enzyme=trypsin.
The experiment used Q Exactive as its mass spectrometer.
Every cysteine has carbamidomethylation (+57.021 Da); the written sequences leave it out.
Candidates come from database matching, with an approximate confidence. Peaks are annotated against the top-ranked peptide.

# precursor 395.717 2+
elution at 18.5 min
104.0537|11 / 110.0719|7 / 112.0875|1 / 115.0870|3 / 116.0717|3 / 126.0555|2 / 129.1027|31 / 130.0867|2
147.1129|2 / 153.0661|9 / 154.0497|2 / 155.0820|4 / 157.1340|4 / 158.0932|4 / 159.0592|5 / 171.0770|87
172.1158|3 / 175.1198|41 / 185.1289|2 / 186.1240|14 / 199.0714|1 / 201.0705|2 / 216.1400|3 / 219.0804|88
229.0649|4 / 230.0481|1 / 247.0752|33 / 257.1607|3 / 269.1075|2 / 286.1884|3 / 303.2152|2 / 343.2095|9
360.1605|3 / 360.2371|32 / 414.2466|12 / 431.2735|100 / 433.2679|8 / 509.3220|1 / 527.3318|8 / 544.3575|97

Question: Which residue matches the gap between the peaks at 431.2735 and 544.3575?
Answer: The gap comes to 113.0840. The residue that fits is leucine or isoleucine (L/I), residue mass 113.0841.

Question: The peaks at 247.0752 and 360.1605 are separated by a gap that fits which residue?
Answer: A residue mass of 113.0841, that of leucine or isoleucine (L/I), matches the observed gap of 113.0853.

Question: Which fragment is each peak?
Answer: y1 (175.12), y2 (303.22), y3 (360.24), y4 (431.27), y4^2 (216.14), y5 (544.36), b2 (247.08), b3 (360.16), y1-NH3 (158.09), y2-NH3 (286.19), y3-NH3 (343.21), y4-NH3 (414.25), y5-NH3 (527.33), b2-H2O (229.06), a2 (219.08), internal LA-CO (157.13), internal LA (185.13), internal GK (186.12), internal AGK (257.16), immonium M (104.05), immonium R-NH3 (112.09)

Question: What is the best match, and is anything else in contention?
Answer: DMLAGKR (near certain, 99%)

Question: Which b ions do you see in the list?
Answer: b2 and b3.

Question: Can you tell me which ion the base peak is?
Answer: The ion y4 gives the peak at m/z 431.2735; it corresponds to the last 4 residues (AGKR), charge 1+.

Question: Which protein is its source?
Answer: 2,3-bisphosphoglycerate-dependent phosphoglycerate mutase (gpmA, A0A0B7GTS8, Treponema phagedenis), residues 169 to 175; number of other genes with the same peptide: 1.

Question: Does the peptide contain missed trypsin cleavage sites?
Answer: Total missed: 1 (after K6).